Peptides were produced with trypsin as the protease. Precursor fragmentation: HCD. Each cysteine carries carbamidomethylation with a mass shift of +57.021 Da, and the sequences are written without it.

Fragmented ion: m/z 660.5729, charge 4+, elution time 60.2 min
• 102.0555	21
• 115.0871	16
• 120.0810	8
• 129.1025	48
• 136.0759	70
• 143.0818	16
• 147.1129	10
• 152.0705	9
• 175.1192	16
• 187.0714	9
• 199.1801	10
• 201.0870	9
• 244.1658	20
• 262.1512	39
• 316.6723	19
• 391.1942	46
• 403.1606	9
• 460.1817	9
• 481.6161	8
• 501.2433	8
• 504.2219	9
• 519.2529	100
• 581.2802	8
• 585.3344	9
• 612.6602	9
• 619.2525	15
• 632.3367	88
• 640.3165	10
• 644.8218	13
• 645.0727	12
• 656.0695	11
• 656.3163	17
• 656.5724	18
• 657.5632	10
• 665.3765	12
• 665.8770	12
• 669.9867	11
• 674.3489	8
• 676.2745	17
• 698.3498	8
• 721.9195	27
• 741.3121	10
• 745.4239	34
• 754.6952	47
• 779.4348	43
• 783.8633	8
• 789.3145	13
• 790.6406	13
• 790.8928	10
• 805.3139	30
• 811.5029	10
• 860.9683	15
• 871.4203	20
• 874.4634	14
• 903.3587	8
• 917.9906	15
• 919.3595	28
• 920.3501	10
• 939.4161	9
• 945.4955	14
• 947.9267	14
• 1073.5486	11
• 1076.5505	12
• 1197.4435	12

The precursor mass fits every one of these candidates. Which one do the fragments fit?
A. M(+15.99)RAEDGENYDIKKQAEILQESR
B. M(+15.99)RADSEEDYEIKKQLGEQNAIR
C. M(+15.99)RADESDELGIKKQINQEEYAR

M(+15.99)RAEDGENYDIKKQAEILQESR, listed as A. b and y ions matched: 28 for A, 1 for B and 3 for C.

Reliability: firm, 99%
Labelled peaks:
- imm(E), 102.0555
- imm(Y), 136.0759
- y1, 175.1192
- GE internal, 187.0714
- AE internal, 201.0870
- y2, 262.1512
- y5++, 316.6723
- y3, 391.1942
- b7++, 403.1606
- b8++, 460.1817
- y12+++, 481.6161
- y4-H2O, 501.2433
- b4, 504.2219
- y4, 519.2529
- b5, 619.2525
- y5, 632.3367
- precursor-H2O++++, 656.0695
- precursor-NH3++++, 656.3163
- precursor-NH3++++ isotope, 656.5724
- y11++, 665.3765
- y11++ isotope, 665.8770
- b17+++, 669.9867
- y17+++, 674.3489
- b6, 676.2745
- y12++, 721.9195
- b7-CH4SO, 741.3121
- y6, 745.4239
- y13++, 779.4348
- b13++, 783.8633
- b7, 805.3139
- y14++, 860.9683
- y7, 874.4634
- y15++, 917.9906
- b8, 919.3595
- b16-NH3++, 939.4161
- y8, 945.4955
- b16++, 947.9267
- y9, 1073.5486
- b10, 1197.4435